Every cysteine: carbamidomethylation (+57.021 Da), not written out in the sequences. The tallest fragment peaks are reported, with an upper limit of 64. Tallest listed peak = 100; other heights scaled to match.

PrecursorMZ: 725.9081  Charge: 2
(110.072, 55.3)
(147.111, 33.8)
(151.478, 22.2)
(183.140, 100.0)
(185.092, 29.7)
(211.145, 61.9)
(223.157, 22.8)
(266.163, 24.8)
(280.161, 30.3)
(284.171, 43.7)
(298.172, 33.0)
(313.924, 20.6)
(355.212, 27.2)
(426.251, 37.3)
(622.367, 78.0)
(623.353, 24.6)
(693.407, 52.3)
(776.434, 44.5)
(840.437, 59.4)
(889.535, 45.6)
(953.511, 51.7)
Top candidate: LSSPIIM[Oxidation]APVAAHK [high, 99%]
Modifications: oxidation on M7
Error: +0.2 ppm
Explained intensity: 62%
Bonds covered: 8 of 13
Source protein: L-lactate oxidase (lctO, A0A0H2ZRA5)
Organism: Streptococcus pneumoniae
Residues whose order the peaks leave open: L1-I5, P9-V10
Labelled peaks: y1 (147.11) | y2 (284.17) | y3 (355.21) | y4 (426.25) | y6 (622.37) | y7 (693.41) | y8 (840.44) | y9 (953.51) | y2-H2O (266.16) | int(SP) (185.09) | int(PI) (211.15) | Imm-H (110.07)

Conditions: Species in the dataset: Streptococcus pneumoniae TIGR4 and Streptococcus pneumoniae D39. Digested with trypsin. Acquisition instrument: Q Exactive HF.